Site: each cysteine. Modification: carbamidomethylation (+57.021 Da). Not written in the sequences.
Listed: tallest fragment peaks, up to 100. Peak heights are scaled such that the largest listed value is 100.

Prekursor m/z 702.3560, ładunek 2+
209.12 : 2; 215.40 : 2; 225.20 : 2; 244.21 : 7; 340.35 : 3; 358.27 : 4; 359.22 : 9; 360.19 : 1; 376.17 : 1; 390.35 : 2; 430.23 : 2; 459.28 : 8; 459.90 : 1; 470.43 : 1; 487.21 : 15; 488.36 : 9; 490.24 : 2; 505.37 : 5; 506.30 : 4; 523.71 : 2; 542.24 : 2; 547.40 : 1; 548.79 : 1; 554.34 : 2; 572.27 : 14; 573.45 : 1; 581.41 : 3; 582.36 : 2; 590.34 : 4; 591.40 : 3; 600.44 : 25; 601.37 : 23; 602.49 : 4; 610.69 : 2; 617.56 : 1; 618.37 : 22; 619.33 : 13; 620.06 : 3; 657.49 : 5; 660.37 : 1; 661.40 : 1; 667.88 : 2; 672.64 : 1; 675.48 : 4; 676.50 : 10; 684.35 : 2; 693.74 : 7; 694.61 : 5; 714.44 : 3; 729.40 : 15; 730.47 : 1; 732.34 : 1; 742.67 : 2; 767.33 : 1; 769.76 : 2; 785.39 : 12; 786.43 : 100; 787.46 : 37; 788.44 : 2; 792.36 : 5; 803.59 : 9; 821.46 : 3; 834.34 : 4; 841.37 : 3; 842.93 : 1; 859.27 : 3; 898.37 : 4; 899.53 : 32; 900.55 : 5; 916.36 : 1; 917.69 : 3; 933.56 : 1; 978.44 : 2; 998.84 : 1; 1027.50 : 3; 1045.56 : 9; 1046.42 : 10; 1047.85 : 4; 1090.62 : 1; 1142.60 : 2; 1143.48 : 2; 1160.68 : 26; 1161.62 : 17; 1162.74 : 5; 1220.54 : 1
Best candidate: ELDFIGGALEDPK (confidence 0.99)
Mods: none | Elemental formula: C63H98N14O22 | Precursor error: -0.4 ppm | Share of listed intensity explained: 72% | Protein: Phosphoglycerate kinase (pgk, A0ABT5URA6) | Residues: 176-188 | Organism: Eubacterium limosum | Measured neutral mass: 1402.697 Da
Ions assigned: [(244.21, "y2"), (359.22, "y3"), (601.37, "y5"), (729.40, "y7"), (786.43, "y8"), (899.53, "y9"), (1046.42, "y10"), (1161.62, "y11"), (581.41, "y11++"), (358.27, "b3"), (505.37, "b4"), (618.37, "b5"), (675.48, "b6"), (803.59, "b8"), (1045.56, "b10"), (1160.68, "b11"), (487.21, "b4-H2O"), (600.44, "b5-H2O"), (657.49, "b6-H2O"), (714.44, "b7-H2O"), (785.39, "b8-H2O"), (1027.50, "b10-H2O"), (1142.60, "b11-H2O"), (590.34, "a5"), (360.19, "y3 isotope"), (602.49, "y5 isotope"), (730.47, "y7 isotope"), (787.46, "y8 isotope"), (900.55, "y9 isotope"), (1143.48, "b11-H2O isotope"), (1162.74, "y11 isotope")]

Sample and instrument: The specimen is from Eubacterium limosum. Recorded for this sample: strain: ATCC 8486; material: cells; medium: defined medium with 50 mM proline betaine; treatment: growth substrate proline betaine. Digestion protease: trypsin. Instrument: Orbitrap Fusion. The fragment scans are low resolution (about ±0.5 m/z).